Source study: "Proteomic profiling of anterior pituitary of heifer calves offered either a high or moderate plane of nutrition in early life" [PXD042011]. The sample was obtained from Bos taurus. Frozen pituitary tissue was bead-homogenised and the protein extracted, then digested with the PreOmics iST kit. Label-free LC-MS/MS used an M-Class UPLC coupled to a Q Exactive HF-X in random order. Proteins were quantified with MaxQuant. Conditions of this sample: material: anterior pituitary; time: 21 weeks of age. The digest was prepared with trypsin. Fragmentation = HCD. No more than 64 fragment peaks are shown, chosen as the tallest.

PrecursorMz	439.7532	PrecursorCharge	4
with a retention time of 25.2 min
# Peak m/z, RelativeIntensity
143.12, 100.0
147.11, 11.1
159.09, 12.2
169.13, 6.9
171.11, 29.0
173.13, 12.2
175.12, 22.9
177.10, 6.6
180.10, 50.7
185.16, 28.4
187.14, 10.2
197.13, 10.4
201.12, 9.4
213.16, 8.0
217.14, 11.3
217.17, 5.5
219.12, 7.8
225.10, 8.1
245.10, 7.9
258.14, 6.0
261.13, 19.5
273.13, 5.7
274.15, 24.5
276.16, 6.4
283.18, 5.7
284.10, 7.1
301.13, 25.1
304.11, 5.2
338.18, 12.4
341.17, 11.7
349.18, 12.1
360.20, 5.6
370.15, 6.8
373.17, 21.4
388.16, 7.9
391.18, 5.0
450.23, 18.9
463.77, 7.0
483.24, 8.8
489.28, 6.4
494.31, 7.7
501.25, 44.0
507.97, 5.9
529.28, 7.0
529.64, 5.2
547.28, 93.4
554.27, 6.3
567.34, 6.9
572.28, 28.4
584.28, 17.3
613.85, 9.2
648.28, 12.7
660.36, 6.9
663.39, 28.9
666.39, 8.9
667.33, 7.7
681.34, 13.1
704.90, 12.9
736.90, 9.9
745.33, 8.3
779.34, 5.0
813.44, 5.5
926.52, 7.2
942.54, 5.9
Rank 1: AVIM(+15.99)VQRPGKIPTSSR (prob. 99%)
Modified residues: oxidation on M4 | Molecular formula: C75H134N24O22S | Bonds covered: 10 of 15 | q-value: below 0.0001 | Taxon: Bos taurus | Precursor neutral mass: 1754.984 Da | Residues the ladder does not order: A1-V2, Q6-R7, P8-K10
Fragment ions:
| m/z | ion |
|---|---|
| 143.12 | a(2) |
| 171.11 | b(2) |
| 175.12 | y(1) |
| 274.15 | y(5)(2+) |
| 283.18 | int PGK |
| 349.18 | y(3) |
| 360.20 | int VIM(+15.99) |
| 373.17 | int PTSS |
| 450.23 | y(4) |
| 547.28 | y(5) |
| 613.85 | y(11)(2+) |
| 660.36 | y(6) |
| 663.39 | y(12)(2+) |
| 704.90 | y(13)-64(2+) |
| 736.90 | y(13)(2+) |
| 942.54 | y(9) |
Probably co-isolated: YHSLAPM(+15.99)YYR [z=3] - b(2) 301.13, y(2) 338.18, b(3) 388.16, b(4) 501.25, b(5) 572.28, y(4) 648.28, y(5) 745.33